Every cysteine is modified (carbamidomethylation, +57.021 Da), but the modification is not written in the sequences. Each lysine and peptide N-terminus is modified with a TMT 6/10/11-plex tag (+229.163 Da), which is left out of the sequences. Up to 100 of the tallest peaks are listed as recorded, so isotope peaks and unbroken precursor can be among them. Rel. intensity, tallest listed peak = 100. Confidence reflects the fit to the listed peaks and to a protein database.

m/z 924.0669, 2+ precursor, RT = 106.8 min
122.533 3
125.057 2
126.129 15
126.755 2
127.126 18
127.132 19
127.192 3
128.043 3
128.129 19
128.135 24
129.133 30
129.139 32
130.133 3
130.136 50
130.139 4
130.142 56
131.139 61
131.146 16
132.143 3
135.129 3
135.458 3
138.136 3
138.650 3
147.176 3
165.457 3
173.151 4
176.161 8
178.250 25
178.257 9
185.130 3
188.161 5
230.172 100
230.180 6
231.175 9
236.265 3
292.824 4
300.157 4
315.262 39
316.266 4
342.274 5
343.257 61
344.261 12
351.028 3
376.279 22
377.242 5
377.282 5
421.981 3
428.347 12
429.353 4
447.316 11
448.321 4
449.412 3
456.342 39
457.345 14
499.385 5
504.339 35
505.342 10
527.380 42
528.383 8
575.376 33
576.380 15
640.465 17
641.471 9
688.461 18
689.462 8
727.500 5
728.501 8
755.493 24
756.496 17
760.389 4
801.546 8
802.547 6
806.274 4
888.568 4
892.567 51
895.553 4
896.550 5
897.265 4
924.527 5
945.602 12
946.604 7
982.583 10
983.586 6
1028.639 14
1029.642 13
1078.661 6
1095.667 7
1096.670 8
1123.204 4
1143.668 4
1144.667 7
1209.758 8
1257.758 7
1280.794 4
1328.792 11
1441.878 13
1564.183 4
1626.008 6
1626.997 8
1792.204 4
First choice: IIALDM(+15.99)GSLIAGAK
Conf.: 99%
Close rivals: none
Modified residues: oxidation on M6
Chemical formula: C77[13C]8H149N17[15N]2O23S
Error: +10.2 ppm
Intensity explained: 79%
Protein: Chaperone protein ClpB (clpB, B8FXB9)
Measured neutral mass: 1846.119 Da
Residues whose order the peaks leave open: G7-S8
Ion assignments: 126.129 [reporter] | 127.126 [reporter] | 127.132 [reporter] | 128.129 [reporter] | 128.135 [reporter] | 129.133 [reporter] | 129.139 [reporter] | 130.133 [reporter] | 130.136 [reporter] | 130.139 [reporter] | 130.142 [reporter] | 131.139 [reporter] | 131.146 [reporter] | 132.143 [reporter+i] | 185.130 [IA internal] | 230.172 [cleaved tag] | 231.175 [cleaved tag+i] | 300.157 [ALD internal] | 315.262 [a1] | 316.266 [a1+i] | 343.257 [b1] | 344.261 [b1+i] | 376.279 [y1] | 377.282 [y1+i] | 428.347 [a2] | 429.353 [a2+i] | 447.316 [y2] | 448.321 [y2+i] | 456.342 [b2] | 457.345 [b2+i] | 499.385 [a3] | 504.339 [y3] | 505.342 [y3+i] | 527.380 [b3] | 528.383 [b3+i] | 575.376 [y4] | 576.380 [y4+i] | 640.465 [b4] | 641.471 [b4+i] | 688.461 [y5] | 689.462 [y5+i] | 727.500 [a5] | 755.493 [b5] | 756.496 [b5+i] | 801.546 [y6] | 802.547 [y6+i] | 895.553 [b7-CH4SO] | 945.602 [y8] | 946.604 [y8+i] | 982.583 [b8-CH4SO] | 983.586 [b8-CH4SO+i] | 1028.639 [y9-CH4SO] | 1029.642 [y9-CH4SO+i] | 1095.667 [b9-CH4SO] | 1096.670 [b9-CH4SO+i] | 1143.668 [y10-CH4SO]

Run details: Taxonomy: Desulfitobacterium hafniense DCB-2. The enzyme used for digestion was trypsin. Note that the data were acquired on Orbitrap Fusion Lumos with HCD fragmentation.